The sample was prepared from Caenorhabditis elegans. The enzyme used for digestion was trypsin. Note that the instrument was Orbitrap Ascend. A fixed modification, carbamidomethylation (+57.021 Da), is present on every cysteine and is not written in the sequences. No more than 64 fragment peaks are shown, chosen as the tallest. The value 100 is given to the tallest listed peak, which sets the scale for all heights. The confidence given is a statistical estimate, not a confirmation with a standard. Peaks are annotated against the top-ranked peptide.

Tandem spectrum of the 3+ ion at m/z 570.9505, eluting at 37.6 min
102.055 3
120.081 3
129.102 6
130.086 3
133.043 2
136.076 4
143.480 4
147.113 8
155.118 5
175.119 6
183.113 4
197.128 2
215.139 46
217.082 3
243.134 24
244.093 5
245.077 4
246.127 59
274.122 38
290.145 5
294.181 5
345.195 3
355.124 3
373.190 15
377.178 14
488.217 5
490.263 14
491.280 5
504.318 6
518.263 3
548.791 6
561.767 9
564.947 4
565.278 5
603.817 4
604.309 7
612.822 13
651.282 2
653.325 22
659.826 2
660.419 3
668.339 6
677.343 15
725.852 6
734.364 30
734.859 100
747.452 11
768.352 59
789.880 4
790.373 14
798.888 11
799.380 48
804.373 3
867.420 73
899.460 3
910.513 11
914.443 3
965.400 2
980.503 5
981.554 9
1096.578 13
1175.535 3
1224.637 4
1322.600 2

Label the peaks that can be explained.
* 147.113 = y(1) +K
* 294.181 = y(2) +F
* 504.318 = y(4) +PL
* 660.419 = y(5) +R
* 747.452 = y(6) +S
* 910.513 = y(7) +Y
* 981.554 = y(8) +A
* 491.280 = y(8)^2
* 1096.578 = y(9) +D
* 548.791 = y(9)^2
* 1224.637 = y(10) +Q
* 612.822 = y(10)^2
* 677.343 = y(11)^2 +E
* 734.859 = y(12)^2 +N[Deamidated]
* 799.380 = y(13)^2 +E
* 243.134 = b(2) +LE
* 129.102 = y(1)-H2O
* 130.086 = y(1)-NH3
* 603.817 = y(10)-H2O^2
* 604.309 = y(10)-NH3^2
* 668.339 = y(11)-H2O^2
* 725.852 = y(12)-H2O^2
* 790.373 = y(13)-H2O^2
* 215.139 = a(2)
* 564.947 = prec-H2O^3
* 565.278 = prec-NH3^3
* 217.082 = int EN[Deamidated]-CO
* 244.093 = int QD
* 245.077 = int EN[Deamidated]
* 102.055 = immonium E
* 120.081 = immonium F
* 136.076 = immonium Y

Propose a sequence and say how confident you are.
- LEN[Deamidated]EQDAYSRPLFK | confident

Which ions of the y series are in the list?
y1, y2, y4, y5, y6, y7, y8, y9, y10, y11, y12 and y13.

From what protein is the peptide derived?
Condensin complex subunit 1 (dpy-28, Q9U2M1), residues 905 to 918.